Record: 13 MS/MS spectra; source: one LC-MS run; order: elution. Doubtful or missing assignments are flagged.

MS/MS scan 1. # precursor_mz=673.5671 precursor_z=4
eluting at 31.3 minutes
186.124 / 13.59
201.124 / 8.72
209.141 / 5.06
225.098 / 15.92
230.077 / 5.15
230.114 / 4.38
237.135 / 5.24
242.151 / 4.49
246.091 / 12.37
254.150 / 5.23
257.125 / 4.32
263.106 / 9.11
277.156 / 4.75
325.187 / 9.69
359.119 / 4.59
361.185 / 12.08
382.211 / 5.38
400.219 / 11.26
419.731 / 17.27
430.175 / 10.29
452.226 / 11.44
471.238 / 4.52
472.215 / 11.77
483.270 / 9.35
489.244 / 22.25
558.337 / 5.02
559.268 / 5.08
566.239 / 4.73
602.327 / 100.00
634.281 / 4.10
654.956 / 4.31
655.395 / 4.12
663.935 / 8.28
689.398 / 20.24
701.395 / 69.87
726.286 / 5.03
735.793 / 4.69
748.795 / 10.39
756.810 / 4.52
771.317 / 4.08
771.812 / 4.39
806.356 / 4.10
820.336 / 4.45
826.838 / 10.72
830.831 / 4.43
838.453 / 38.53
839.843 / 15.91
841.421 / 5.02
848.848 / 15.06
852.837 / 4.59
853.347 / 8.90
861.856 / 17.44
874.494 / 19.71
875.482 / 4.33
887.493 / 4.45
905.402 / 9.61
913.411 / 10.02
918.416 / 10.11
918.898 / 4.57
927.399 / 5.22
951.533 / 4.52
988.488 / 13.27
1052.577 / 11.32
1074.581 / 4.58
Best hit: HSQVFSTAEDNQSAVTIHVLQGER and a calcium ion in place of two protons (+37.947 Da), position not fixed by the fragments
How sure: low
Matched peaks:
- y3, 361.19
- y4, 489.24
- y5, 602.33
- y6, 701.40
- y7, 838.45
- y7++, 419.73
- y8, 951.53
- y9, 1052.58
- b2, 225.10
- b4, 452.23
- b15++, 820.34
- b17++, 927.40
- y4-H2O, 471.24
- y4-NH3, 472.22
- b13-H2O++, 726.29
- b16-H2O++, 861.86
- b17-NH3++, 918.90
- internal VT, 201.12
- internal HV-CO, 209.14
- internal DN, 230.08
- internal HV, 237.14
- internal LQ, 242.15

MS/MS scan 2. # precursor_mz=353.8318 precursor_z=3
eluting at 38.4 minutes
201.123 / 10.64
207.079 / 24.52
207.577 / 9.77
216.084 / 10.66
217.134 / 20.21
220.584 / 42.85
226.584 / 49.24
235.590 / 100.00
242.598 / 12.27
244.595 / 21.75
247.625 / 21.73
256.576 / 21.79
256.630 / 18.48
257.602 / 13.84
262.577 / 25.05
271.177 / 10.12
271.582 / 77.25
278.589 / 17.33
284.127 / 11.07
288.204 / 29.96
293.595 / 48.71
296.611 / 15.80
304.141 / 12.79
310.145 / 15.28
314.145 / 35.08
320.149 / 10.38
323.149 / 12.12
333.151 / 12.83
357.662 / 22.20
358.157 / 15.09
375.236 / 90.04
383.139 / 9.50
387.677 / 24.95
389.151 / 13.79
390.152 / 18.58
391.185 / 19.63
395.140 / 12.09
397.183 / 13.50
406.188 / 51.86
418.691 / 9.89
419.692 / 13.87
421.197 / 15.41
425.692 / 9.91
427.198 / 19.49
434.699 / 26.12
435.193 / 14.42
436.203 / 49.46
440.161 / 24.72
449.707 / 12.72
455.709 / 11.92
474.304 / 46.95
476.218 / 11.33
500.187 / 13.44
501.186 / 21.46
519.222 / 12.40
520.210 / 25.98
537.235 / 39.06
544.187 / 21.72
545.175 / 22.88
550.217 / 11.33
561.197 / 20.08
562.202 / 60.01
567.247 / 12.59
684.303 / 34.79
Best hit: TSPFDVSIR with a calcium ion in place of two protons (+37.947 Da); the site is not settled
How sure: high
Matched peaks:
- y2, 288.20
- y3, 375.24
- y4, 474.30
- y5++, 314.15
- y6++, 387.68
- y7++, 436.20
- y8+++, 320.15
- y2-NH3, 271.18
- y7-H2O++, 427.20

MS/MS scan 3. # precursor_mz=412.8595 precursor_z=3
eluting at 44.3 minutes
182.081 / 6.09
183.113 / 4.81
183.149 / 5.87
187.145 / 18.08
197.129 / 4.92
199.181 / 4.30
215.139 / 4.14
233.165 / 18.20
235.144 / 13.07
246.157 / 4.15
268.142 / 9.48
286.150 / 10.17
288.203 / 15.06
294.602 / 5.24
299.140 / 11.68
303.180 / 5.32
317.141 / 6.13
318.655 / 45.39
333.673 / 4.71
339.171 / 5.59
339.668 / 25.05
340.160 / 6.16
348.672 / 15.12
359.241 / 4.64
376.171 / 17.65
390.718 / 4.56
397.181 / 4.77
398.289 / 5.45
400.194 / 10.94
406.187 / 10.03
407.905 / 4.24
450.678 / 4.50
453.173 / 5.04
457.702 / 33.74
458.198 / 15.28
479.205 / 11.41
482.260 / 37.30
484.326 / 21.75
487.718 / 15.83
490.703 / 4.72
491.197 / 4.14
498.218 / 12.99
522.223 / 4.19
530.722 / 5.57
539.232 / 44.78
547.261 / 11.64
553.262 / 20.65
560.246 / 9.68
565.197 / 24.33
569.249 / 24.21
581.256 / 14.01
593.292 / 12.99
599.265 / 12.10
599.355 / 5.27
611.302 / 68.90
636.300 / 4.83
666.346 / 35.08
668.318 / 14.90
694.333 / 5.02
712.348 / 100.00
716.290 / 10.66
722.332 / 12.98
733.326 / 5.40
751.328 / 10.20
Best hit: VYYDLLEQR plus a potassium ion in place of a proton (+37.956 Da), site not determined
How sure: high
Matched peaks:
- y2, 303.18
- y5++, 348.67
- y6++, 406.19
- y7++, 487.72
- y8++, 569.25
- y2-NH3, 286.15
- y5-H2O++, 339.67
- y5-NH3++, 340.16
- y6-H2O++, 397.18
- y7-NH3++, 479.21
- y8-H2O++, 560.25
- b5-H2O, 636.30
- a2, 235.14

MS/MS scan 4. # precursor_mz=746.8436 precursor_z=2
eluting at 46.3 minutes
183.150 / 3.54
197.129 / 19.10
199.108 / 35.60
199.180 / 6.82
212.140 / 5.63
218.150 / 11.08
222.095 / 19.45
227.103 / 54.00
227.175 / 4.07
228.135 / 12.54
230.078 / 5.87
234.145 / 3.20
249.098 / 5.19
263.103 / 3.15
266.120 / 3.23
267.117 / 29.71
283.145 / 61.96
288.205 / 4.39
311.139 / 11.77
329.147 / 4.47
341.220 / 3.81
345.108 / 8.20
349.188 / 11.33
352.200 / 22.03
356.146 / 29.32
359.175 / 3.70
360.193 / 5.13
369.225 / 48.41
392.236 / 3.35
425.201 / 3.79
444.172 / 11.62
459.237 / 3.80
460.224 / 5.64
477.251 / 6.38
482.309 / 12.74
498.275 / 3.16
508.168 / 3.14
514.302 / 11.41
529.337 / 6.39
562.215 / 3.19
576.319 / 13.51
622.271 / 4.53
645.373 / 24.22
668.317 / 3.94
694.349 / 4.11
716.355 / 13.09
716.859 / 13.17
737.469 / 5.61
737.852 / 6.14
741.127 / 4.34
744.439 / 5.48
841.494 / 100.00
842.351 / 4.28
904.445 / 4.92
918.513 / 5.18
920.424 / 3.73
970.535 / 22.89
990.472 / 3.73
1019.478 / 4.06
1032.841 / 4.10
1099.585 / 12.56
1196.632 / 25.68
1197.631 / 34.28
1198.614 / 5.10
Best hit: YFYDNDVVQMAK
How sure: high
Mass error: +1.5 ppm
Specificity: one end was not made by the enzyme
Residues whose order the peaks leave open: Y1-F2, N5-V7, A11-K12
Matched peaks:
- y2, 218.15
- y3, 349.19
- y4, 477.25
- y5, 576.32
- y8, 904.45
- y9, 1019.48
- b2, 311.14
- y4-H2O, 459.24
- y4-NH3, 460.22
- a2, 283.15
- precursor-H2O++, 737.85

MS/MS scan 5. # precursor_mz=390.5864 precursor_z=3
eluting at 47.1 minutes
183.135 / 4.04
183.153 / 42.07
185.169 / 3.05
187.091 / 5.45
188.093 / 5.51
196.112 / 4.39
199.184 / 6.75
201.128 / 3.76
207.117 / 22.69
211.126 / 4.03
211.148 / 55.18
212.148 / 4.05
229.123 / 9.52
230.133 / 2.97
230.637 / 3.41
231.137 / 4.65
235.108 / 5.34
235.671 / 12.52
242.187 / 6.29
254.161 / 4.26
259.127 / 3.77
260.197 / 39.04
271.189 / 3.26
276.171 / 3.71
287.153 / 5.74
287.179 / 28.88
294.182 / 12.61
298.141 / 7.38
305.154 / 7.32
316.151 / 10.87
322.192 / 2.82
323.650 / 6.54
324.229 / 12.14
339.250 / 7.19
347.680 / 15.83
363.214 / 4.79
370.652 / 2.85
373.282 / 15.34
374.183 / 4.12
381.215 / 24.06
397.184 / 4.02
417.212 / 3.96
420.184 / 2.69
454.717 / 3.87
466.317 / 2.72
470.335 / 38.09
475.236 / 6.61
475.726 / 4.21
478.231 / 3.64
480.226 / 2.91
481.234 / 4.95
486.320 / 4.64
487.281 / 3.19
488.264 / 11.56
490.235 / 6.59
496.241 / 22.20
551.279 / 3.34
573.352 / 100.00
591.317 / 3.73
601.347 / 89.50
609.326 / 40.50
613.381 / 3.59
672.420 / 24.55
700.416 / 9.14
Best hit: SFRPLVPLLK
How sure: very high
Mass error: +3.5 ppm
Specificity: one end was not made by the enzyme
Residues whose order the peaks leave open: S1-F2, R3-P4, L9-K10
Matched peaks:
- y2, 260.20
- y3, 373.28
- y4, 470.34
- y4++, 235.67
- b2, 235.11
- b4, 488.26
- b5, 601.35
- b6, 700.42
- y2-H2O, 242.19
- b3-NH3, 374.18
- a3, 363.21
- a5, 573.35
- a6, 672.42
- internal PLL, 324.23
- internal RPLV, 466.32

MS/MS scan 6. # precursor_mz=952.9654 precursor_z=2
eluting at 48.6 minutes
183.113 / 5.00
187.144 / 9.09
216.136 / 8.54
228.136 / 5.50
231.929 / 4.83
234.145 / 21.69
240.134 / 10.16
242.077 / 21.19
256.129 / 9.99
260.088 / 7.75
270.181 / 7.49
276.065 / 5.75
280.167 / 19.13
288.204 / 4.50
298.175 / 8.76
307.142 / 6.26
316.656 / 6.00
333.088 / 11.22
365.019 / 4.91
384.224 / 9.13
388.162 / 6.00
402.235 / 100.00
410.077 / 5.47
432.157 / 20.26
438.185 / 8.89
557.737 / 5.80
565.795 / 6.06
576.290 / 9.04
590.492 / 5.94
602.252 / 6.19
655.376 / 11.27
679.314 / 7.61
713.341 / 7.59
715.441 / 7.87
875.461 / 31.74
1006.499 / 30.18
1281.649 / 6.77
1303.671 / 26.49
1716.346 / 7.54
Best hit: AVVGC[Carbamidomethyl]DPSIMGYGPVPASK
How sure: high
Mass error: -0.5 ppm
Specificity: one end was not made by the enzyme
Residues whose order the peaks leave open: A1-V3, G4-D6, P7-I9, G11-Y12, G13-V15, P16-A17, S18-K19
Matched peaks:
- y2, 234.15
- y4, 402.24
- y7, 655.38
- y9, 875.46
- y10, 1006.50
- y13, 1303.67
- b3, 270.18
- y2-H2O, 216.14
- y4-H2O, 384.22
- internal PAS, 256.13
- internal C[Carbamidomethyl]D, 276.07
- internal PSI-H2O, 280.17
- internal PSI, 298.18
- internal GC[Carbamidomethyl]D, 333.09
- internal VGC[Carbamidomethyl]D, 432.16

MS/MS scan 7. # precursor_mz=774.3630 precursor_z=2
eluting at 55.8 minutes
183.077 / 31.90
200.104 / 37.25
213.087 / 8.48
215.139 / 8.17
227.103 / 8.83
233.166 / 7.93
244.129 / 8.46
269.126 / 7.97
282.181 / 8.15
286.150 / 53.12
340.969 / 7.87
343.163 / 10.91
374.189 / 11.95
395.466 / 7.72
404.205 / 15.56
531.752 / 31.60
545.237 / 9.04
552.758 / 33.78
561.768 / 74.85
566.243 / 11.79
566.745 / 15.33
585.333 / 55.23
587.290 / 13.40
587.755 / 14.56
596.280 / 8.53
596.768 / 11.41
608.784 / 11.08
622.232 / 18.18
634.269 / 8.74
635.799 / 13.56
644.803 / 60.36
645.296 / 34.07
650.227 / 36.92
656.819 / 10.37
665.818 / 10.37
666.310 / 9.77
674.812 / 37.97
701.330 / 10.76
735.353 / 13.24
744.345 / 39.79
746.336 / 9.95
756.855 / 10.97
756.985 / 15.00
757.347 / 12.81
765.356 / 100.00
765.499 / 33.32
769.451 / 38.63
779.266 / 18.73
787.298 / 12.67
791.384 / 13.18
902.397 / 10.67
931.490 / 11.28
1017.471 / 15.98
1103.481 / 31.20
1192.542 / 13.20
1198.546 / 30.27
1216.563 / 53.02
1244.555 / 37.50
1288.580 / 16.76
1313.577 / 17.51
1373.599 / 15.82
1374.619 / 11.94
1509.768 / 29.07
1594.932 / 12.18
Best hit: AQPEWEALPAIER, carrying a calcium ion in place of two protons (+37.947 Da) at an undetermined site
How sure: high
Matched peaks:
- y5, 585.33
- y7, 769.45
- y11++, 674.81
- b2, 200.10
- b5, 650.23
- b6, 779.27
- b11, 1244.56
- b12, 1373.60
- y2-H2O, 286.15
- y11-H2O++, 665.82
- y11-NH3++, 666.31
- b2-NH3, 183.08
- a5, 622.23
- a11, 1216.56
- precursor-H2O++, 765.36
- internal ALP, 282.18

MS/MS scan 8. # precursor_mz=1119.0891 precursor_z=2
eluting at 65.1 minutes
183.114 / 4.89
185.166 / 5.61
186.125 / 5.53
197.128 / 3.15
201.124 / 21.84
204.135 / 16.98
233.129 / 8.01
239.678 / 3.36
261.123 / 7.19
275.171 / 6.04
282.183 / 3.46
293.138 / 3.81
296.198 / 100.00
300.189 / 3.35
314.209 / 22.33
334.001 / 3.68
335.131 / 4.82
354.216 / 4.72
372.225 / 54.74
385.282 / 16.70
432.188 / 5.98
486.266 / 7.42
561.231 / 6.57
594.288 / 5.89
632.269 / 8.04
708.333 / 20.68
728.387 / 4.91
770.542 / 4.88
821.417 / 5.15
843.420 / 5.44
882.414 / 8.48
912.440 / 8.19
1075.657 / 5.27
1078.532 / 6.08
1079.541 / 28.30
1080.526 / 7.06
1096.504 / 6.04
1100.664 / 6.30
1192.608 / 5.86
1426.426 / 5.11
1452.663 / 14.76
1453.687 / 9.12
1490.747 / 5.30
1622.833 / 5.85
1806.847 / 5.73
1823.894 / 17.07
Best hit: LSLVPYGNEAIHVDELNPAGK selected as M+1
How sure: very high
Residues whose order the peaks leave open: L1-S2, P5-I11, H12-V13, E15-L16, G20-K21
Matched peaks:
- y2, 204.14
- y3, 275.17
- y4, 372.23
- y5, 486.27
- y7, 728.39
- y8, 843.42
- y10, 1079.54
- y17, 1823.89
- b2, 201.12
- b3, 314.21
- y2-H2O, 186.13
- y4-H2O, 354.22
- b2-H2O, 183.11
- b3-H2O, 296.20
- internal VP, 197.13
- internal PY-CO, 233.13
- internal PY, 261.12
- internal SLV-H2O, 282.18
- internal SLV, 300.19
- internal PYGN, 432.19
- internal PYGNE, 561.23
- internal PYGNEA, 632.27

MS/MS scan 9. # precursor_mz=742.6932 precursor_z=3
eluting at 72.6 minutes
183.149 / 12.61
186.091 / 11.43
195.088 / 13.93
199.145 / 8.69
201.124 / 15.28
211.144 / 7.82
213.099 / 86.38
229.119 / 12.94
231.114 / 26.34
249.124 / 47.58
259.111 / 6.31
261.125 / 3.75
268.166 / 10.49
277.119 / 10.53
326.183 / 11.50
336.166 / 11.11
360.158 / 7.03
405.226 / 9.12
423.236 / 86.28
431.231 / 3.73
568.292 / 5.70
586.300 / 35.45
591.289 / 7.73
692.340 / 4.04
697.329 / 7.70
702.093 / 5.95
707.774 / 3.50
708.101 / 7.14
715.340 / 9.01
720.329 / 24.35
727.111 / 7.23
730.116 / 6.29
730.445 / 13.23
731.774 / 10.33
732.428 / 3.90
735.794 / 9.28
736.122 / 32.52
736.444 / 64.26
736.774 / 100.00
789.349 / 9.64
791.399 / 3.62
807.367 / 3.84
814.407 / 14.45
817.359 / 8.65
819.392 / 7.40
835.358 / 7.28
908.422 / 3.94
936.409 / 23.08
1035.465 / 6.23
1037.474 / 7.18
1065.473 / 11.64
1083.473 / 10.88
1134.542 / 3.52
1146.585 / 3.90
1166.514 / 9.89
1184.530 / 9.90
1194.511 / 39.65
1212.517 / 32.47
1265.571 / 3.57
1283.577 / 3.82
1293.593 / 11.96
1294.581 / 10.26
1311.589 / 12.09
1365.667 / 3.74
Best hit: no peptide assigned

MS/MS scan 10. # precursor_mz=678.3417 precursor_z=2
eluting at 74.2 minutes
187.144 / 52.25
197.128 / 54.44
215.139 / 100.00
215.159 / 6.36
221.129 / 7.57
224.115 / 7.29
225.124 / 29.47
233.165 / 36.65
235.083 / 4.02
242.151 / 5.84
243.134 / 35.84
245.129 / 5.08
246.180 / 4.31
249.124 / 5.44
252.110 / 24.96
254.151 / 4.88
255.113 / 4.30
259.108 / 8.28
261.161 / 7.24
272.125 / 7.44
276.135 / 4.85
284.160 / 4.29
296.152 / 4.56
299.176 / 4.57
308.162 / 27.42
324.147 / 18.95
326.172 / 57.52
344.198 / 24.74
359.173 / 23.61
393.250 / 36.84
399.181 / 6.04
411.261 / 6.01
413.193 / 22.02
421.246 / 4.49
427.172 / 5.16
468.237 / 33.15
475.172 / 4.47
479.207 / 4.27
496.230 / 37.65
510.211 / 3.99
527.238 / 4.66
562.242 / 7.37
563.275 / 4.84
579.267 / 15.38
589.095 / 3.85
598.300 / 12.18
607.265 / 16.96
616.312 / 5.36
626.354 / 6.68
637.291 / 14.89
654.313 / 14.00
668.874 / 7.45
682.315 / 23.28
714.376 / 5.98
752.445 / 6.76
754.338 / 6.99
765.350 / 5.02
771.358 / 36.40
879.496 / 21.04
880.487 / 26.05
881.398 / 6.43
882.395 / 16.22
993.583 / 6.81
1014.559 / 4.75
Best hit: ELTLQPFNHWA
How sure: very high
Mass error: +1.4 ppm
Specificity: one end was not made by the enzyme
Residues whose order the peaks leave open: E1-L2, T3-Q5, P6-F7, W10-A11
Matched peaks:
- y2, 276.14
- y3, 413.19
- y4, 527.24
- y6, 771.36
- b2, 243.13
- y4-NH3, 510.21
- y6-NH3, 754.34
- y7-NH3, 882.40
- b2-H2O, 225.12
- b3-H2O, 326.17
- a2, 215.14
- internal PFN, 359.17
- internal FNH, 399.18
- internal PFNH, 496.23
- internal PFNHW, 682.32

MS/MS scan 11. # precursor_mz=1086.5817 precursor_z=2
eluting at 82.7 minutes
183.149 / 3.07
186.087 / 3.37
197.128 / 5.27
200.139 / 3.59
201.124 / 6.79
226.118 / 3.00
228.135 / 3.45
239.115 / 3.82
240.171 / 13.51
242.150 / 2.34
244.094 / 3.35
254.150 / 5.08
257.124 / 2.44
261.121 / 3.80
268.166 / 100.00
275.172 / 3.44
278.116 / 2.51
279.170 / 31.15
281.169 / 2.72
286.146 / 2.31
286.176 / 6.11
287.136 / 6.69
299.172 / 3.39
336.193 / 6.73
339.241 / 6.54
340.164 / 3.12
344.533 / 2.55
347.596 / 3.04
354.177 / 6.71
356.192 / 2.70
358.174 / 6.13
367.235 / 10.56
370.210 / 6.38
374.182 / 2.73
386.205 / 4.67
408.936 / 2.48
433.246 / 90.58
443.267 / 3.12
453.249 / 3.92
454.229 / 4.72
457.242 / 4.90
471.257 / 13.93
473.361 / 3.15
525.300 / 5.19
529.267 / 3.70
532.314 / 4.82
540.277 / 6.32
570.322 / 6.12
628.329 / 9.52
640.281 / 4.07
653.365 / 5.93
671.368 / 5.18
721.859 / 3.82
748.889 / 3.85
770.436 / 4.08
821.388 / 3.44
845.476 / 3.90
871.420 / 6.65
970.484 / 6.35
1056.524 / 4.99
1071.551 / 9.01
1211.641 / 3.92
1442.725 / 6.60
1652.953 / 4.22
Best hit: VTGQALTVNEKGEDVVVPGLF
How sure: very high
Mass error: +0.7 ppm
Specificity: one end was not made by the enzyme
Residues whose order the peaks leave open: V1-T2, G3-Q4, N9-E13, L20-F21
Matched peaks:
- y2, 279.17
- y3, 336.19
- y4, 433.25
- y5, 532.31
- y8, 845.48
- b2, 201.12
- b4, 386.21
- b5, 457.24
- b6, 570.32
- b7, 671.37
- b8, 770.44
- b14, 1442.73
- b14++, 721.86
- b7-H2O, 653.37
- internal VPG, 254.15
- internal GQA, 257.12
- internal PGL, 268.17
- internal ALT, 286.18
- internal TGQ, 287.14
- internal TGQA, 358.17
- internal VPGL, 367.24
- internal GQAL, 370.21
- internal VNEK, 471.26

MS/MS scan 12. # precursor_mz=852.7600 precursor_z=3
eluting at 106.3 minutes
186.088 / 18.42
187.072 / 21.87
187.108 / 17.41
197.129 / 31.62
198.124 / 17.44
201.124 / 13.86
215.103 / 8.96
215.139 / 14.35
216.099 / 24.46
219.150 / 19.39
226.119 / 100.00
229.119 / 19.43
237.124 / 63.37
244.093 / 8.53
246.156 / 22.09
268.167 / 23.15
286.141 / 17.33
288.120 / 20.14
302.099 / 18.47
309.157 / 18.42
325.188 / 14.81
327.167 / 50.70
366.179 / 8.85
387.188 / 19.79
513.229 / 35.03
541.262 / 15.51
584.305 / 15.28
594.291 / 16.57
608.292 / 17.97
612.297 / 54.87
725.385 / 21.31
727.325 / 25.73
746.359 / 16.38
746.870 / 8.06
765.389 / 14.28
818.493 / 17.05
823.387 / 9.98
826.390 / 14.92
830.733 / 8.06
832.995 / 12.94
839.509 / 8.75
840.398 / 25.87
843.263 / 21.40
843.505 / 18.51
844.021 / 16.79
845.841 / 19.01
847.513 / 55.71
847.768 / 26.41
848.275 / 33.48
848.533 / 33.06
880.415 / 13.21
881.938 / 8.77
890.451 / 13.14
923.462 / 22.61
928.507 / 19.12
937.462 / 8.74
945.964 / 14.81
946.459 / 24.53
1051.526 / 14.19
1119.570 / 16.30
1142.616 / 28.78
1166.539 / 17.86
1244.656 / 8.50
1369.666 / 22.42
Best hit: LAGYLSAESYSEYLKN[Deamidated]QIDYAR selected as M+1
How sure: very low
Could also be: LAGYLSAESYSEYLKNQIDYAR selected as M+2 - very low; M[Oxidation]SHTINLTLDGLTC[Carbamidomethyl]GHC[Carbamidomethyl]VKRVK - very low
Matched peaks (top candidate):
- y2, 246.16
- y6, 765.39
- y7, 880.42
- y13-H2O++, 823.39

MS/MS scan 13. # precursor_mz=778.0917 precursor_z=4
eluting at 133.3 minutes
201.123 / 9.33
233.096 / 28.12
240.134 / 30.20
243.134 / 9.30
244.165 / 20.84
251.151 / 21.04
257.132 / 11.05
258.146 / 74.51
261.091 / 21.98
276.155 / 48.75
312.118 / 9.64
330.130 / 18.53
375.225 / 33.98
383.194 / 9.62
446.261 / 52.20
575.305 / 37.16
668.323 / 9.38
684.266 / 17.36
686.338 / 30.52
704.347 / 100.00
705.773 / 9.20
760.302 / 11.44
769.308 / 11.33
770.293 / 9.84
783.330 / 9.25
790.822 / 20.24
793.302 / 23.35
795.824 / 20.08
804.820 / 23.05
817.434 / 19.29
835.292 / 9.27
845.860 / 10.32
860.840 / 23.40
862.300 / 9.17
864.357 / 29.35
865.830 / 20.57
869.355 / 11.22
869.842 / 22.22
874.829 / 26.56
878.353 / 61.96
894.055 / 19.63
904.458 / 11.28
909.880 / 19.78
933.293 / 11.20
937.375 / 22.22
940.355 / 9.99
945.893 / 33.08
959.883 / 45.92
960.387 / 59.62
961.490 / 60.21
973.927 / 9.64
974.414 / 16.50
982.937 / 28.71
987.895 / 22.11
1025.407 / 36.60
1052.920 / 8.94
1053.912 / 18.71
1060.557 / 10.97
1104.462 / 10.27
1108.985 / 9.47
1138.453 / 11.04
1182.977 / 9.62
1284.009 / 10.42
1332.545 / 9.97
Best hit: GIMEGEYDHLPEQAFYMVGSIEEAVEK with a calcium ion in place of two protons (+37.947 Da) (unlocalised)
How sure: high
Matched peaks:
- y2, 276.16
- y3, 375.23
- y4, 446.26
- y5, 575.31
- y6, 704.35
- y7, 817.43
- y8, 904.46
- y9, 961.49
- y10, 1060.56
- y17++, 982.94
- b13++, 769.31
- b14++, 804.82
- b15++, 878.35
- b16++, 959.88
- b17++, 1025.41
- b23++, 1332.55
- y2-H2O, 258.15
- y6-H2O, 686.34
- y17-H2O++, 973.93
- y17-NH3++, 974.41
- b13-H2O++, 760.30
- b14-H2O++, 795.82
- b15-H2O++, 869.36
- b15-NH3++, 869.84
- b20-NH3++, 1138.45
- internal SI, 201.12
- internal ME-CO, 233.10
- internal IE, 243.13
- internal HL, 251.15
- internal ME, 261.09
- internal EEA-H2O, 312.12
- internal EEA, 330.13
- b16++ 13C, 960.39

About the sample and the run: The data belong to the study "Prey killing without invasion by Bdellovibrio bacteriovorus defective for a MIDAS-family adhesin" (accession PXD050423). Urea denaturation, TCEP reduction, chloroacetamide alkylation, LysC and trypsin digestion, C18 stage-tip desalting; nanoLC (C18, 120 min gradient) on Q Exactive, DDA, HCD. Sample details: organism: Escherichia coli prey with Bdellovibrio bacteriovorus predator; strain: B. bacteriovorus HD100 Δbd0875 on E. coli S17-1; material: empty bdelloplasts enriched by Percoll gradient; genotype: predator deletion of bd0875 (MIDAS adhesin). Proteins were digested with trypsin. The fragmentation method was HCD, and the measurements were made on Q Exactive.